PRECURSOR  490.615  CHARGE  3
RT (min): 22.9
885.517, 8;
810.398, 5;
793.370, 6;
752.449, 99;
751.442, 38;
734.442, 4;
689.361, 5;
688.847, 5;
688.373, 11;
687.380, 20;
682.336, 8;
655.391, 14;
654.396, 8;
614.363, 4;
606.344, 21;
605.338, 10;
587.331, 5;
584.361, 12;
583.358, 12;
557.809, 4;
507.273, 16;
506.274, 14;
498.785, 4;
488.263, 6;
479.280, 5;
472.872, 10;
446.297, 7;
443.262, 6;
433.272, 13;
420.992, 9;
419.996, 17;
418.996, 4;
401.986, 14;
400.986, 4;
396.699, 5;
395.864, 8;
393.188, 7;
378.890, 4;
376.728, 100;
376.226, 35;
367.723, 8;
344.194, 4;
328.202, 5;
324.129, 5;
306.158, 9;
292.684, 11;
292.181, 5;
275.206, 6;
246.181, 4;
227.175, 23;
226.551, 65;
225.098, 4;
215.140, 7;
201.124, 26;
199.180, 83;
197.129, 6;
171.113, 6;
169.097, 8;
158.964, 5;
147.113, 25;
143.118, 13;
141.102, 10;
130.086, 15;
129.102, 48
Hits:
* ELLTQPLREDKK (prob. 90%)
Elemental formula: C64H112N18O21
Explained intensity: 13%
Cleavages seen: 5 of 11
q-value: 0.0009
Protein match: Peptidase M24 domain-containing protein (FOMPIDRAFT_1023315, S8FTC9)
Observed mass: 1468.823 Da
Residues whose order the peaks leave open: E1-L2, T4-Q5, P6-D10
Peak identities: 129.102 y_1-H2O; 147.113 y_1; 130.086 y_1-NH3; 885.517 y_7; 215.140 a_2; 275.206 y_2; 443.262 y_7++; 498.785 y_8-NH3++; 614.363 y_10++; 557.809 y_9++
Further peaks fit a co-eluting peptide: ILPAHSLVK/2 at m/z 489.31, with 227.175 b_2; 246.181 y_2; 446.297 y_4; 583.358 y_5; 654.396 y_6; 751.442 y_7

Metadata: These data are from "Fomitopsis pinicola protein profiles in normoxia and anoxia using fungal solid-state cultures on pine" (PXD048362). Sample from Fomitopsis pinicola. Proteolysis was carried out with trypsin. Source instrument: Orbitrap Exploris 480.